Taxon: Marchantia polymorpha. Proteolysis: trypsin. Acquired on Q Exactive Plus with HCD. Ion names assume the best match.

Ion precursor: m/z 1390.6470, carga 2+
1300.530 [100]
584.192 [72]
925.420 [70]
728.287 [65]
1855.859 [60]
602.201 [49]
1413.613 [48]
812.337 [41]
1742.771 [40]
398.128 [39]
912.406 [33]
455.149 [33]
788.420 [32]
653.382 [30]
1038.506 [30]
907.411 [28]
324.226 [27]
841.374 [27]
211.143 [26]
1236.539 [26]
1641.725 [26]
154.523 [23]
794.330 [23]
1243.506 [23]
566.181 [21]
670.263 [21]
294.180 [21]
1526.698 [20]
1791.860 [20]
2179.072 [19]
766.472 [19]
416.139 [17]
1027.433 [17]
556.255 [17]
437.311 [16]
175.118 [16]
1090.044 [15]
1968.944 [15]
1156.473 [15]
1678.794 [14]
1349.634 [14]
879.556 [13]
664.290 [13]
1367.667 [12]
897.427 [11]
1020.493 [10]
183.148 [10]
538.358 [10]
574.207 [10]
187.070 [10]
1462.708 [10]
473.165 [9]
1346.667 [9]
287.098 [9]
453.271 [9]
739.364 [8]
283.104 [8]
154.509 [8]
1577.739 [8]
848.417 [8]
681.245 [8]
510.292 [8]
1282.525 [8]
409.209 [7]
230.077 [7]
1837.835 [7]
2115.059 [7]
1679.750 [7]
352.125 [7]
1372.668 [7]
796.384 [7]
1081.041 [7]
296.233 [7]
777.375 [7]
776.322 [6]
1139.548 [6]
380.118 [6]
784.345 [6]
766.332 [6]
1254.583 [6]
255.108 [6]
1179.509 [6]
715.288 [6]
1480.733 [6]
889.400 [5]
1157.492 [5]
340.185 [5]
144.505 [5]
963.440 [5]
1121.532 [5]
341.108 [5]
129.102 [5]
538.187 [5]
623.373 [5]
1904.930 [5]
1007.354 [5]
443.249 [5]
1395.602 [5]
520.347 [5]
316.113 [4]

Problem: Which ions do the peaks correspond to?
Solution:
  294.18 y2 +FK
  409.21 y3 +D
  728.29 y6 +GDM[Oxidation]
  841.37 y7 +L
  912.41 y8 +A
  1027.43 y9 +D
  1156.47 y10 +E
  1243.51 y11 +S
  1300.53 y12 +G
  1413.61 y13 +L
  1526.70 y14 +I
  1641.73 y15 +D
  1742.77 y16 +T
  1855.86 y17 +L
  1968.94 y18 +I
  2179.07 y20 +PL
  1090.04 y20^2
  187.07 b2 +EG
  416.14 b5 +GGD
  473.17 b6 +G
  602.20 b7 +E
  812.34 b9 +PL
  925.42 b10 +I
  1038.51 b11 +L
  1139.55 b12 +T
  1254.58 b13 +D
  1367.67 b14 +I
  1480.73 b15 +L
  129.10 y1-H2O
  664.29 y6-CH4SO
  777.38 y7-CH4SO
  963.44 y9-CH4SO
  1179.51 y11-CH4SO
  1236.54 y12-CH4SO
  1282.53 y12-H2O
  1395.60 y13-H2O
  1462.71 y14-CH4SO
  1791.86 y17-CH4SO
  1837.84 y17-H2O
  1904.93 y18-CH4SO
  1081.04 y20-H2O^2
  283.10 b4-H2O
  398.13 b5-H2O
  455.15 b6-H2O
  584.19 b7-H2O
  681.25 b8-H2O
  794.33 b9-H2O
  907.41 b10-H2O
  1020.49 b11-H2O
  1121.53 b12-H2O
  1349.63 b14-H2O
  574.21 a7
  784.35 a9
  897.43 a10
  183.15 PL-CO internal
  211.14 PL internal
  230.08 GGD internal
  287.10 GGGD internal
  316.11 EDA internal
  324.23 PLI internal
  340.19 EPL internal
  437.31 PLIL internal
  443.25 ILTD internal
  453.27 EPLI internal
  538.36 PLILT internal
  653.38 PLILTD internal

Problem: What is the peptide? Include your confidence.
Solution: EGGGDGEPLILTDILGSEDALGDM[Oxidation]DFK
Certainty: 0.99

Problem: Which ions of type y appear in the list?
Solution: y2, y3, y6, y7, y8, y9, y10, y11, y12, y13, y14, y15, y16, y17, y18 and y20.

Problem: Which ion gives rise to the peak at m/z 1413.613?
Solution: The peak at m/z 1413.613 is y13: the last 13 residues (LGSEDALGDMDFK), charge 1+.

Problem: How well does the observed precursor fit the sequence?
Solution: Against the calculated m/z of 1390.6446, the error is +1.7 ppm.

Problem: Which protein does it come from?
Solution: Endopeptidase Clp (AXG93_1793s1010, A0A176WHW8), residues 1042 to 1068 (not unique: other genes encoding it, 1).